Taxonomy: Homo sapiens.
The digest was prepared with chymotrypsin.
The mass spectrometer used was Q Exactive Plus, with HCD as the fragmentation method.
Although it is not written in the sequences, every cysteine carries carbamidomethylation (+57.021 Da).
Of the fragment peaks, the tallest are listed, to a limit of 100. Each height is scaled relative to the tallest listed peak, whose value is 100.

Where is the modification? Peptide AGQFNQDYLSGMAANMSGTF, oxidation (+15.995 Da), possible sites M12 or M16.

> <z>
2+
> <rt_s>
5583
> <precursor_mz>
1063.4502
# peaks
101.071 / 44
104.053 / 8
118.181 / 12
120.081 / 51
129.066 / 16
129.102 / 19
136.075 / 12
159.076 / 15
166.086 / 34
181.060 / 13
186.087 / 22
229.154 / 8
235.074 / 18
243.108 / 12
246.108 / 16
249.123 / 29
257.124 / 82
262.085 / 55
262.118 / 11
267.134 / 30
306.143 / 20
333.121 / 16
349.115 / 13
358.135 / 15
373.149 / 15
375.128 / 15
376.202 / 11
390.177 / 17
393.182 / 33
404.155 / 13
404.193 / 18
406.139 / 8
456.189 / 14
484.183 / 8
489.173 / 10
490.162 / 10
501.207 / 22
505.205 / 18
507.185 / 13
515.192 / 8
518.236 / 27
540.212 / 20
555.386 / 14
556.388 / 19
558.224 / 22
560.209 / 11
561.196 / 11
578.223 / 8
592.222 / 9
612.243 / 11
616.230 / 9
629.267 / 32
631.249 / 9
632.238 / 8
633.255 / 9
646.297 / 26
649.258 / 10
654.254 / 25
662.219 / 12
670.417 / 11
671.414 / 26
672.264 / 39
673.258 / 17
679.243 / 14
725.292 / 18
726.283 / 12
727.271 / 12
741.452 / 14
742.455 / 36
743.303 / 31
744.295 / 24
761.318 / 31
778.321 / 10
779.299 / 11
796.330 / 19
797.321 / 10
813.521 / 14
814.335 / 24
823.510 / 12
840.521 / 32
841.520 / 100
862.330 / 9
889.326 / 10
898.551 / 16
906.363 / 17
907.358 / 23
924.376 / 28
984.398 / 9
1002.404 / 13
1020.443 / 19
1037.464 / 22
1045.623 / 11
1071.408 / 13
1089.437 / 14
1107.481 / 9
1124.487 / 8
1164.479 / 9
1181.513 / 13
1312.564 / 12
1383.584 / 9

The signal assigned to y5 at 558.224, y6 at 672.264 and y8 at 814.335 is compatible with M16 and not with M12. The answer is M16, corresponding to AGQFNQDYLSGMAANM(ox)SGTF.

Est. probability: 99%
Peak annotations:
* 101.07 = a2
* 104.05 = immonium M
* 120.08 = immonium F
* 129.07 = b2
* 136.08 = immonium Y
* 159.08 = internal-GT
* 166.09 = y1
* 186.09 = internal-GQ
* 235.07 = internal-M(ox)S
* 243.11 = internal-NQ
* 246.11 = internal-SGT
* 249.12 = y2-H2O
* 257.12 = b3
* 262.09 = internal-NM(ox)
* 262.12 = internal-FN
* 267.13 = y2
* 306.14 = y3-H2O
* 333.12 = internal-ANM(ox)
* 349.12 = internal-NM(ox)S
* 358.14 = internal-NQD
* 390.18 = internal-QFN
* 393.18 = y4-H2O
* 404.19 = b4
* 406.14 = internal-NM(ox)SG
* 501.21 = b5-NH3
* 505.21 = internal-FNQD
* 518.24 = b5
* 540.21 = y5-H2O
* 558.22 = y5
* 629.27 = b6-NH3
* 646.30 = b6
* 654.25 = y6-H2O
* 672.26 = y6
* 725.29 = y7-H2O
* 726.28 = y7-NH3
* 743.30 = y7
* 744.30 = b7-NH3
* 761.32 = b7
* 796.33 = y8-H2O
* 797.32 = y8-NH3
* 814.34 = y8
* 906.36 = b8-H2O
* 907.36 = b8-NH3
* 924.38 = b8
* 984.40 = y10-H2O
* 1002.40 = y10
* 1020.44 = b9-NH3
* 1037.46 = b9
* 1071.41 = y11-H2O
* 1089.44 = y11
* 1107.48 = b10-NH3
* 1124.49 = b10
* 1164.48 = b11-NH3
* 1181.51 = b11
* 1312.56 = b12
* 1383.58 = b13